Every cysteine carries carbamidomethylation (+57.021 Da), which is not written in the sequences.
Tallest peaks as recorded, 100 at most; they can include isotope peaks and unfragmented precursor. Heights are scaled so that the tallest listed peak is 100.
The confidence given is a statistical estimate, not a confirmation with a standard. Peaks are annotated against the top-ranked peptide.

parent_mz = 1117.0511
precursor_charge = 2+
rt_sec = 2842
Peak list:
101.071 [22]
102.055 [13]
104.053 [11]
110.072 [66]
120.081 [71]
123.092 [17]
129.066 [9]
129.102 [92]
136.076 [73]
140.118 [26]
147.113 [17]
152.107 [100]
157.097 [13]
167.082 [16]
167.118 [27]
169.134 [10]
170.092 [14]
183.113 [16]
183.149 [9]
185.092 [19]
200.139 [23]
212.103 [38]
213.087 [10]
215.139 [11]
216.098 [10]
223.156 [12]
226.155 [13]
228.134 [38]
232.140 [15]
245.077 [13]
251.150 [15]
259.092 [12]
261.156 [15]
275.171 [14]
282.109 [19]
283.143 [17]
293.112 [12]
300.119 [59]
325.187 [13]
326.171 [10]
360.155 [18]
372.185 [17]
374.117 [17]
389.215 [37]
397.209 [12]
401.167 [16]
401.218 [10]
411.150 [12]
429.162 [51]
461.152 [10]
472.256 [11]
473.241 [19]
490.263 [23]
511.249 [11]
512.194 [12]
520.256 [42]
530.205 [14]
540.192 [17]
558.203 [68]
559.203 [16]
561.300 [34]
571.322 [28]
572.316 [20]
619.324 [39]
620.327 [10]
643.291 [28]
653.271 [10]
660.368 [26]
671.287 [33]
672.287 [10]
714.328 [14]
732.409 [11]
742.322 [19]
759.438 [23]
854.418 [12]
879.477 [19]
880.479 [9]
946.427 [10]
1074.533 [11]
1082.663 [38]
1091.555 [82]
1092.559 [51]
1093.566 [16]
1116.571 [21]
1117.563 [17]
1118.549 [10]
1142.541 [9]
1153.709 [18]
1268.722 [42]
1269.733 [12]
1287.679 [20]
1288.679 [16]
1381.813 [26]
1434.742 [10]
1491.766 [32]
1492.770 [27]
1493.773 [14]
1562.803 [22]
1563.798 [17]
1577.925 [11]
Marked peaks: {"102.055": "imm. E", "104.053": "imm. M", "120.081": "imm. F", "129.102": "y1-18", "147.113": "y1", "157.097": "a2", "167.082": "b2-18", "185.092": "b2", "200.139": "y2-18", "275.171": "y3", "282.109": "b3-18", "300.119": "b3", "360.155": "internal PDF", "372.185": "y4-17", "374.117": "internal DEE", "389.215": "y4", "401.167": "a4", "401.218": "internal GFK[Crotonyl]", "411.150": "b4-18", "429.162": "b4", "461.152": "internal SDEE", "472.256": "internal AGFK[Crotonyl]", "473.241": "internal PDFI", "520.256": "y5", "540.192": "b5-18", "558.203": "b5", "559.203": "b5 iso1", "619.324": "y6", "620.327": "y6 iso1", "643.291": "a6", "671.287": "b6", "672.287": "b6 iso1", "714.328": "a7", "732.409": "y7", "742.322": "b7", "879.477": "y8", "880.479": "y8 iso1", "1074.533": "y10-17", "1091.555": "y10", "1092.559": "y10 iso1", "1093.566": "y10 iso2", "1142.541": "b10", "1287.679": "y11", "1288.679": "y11 iso1", "1434.742": "y12", "1491.766": "y13", "1492.770": "y13 iso1", "1493.773": "y13 iso2", "1562.803": "y14", "1563.798": "y14 iso1"}
Interpretation: PSDEELAGFK[Crotonyl]PDFIVMNGAK
Reliability: very likely, 90%
Modified residues: crotonylation on K10
Formula: C101H153N23O32S
Calculated mass: 2232.0773 Da
Explained intensity: 54%
Bond coverage: 16 of 19
Protein's organism: Escherichia coli
Order not shown by the fragments: P1-S2, P11-D12, G18-A19

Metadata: The material is from Escherichia coli. Recorded for this sample: material: whole-cell protein; genotype: wild type; extract: crotonyl-lysine peptide enrichment. Protein cleavage by trypsin. The spectra come from Q Exactive, and fragmentation was by HCD.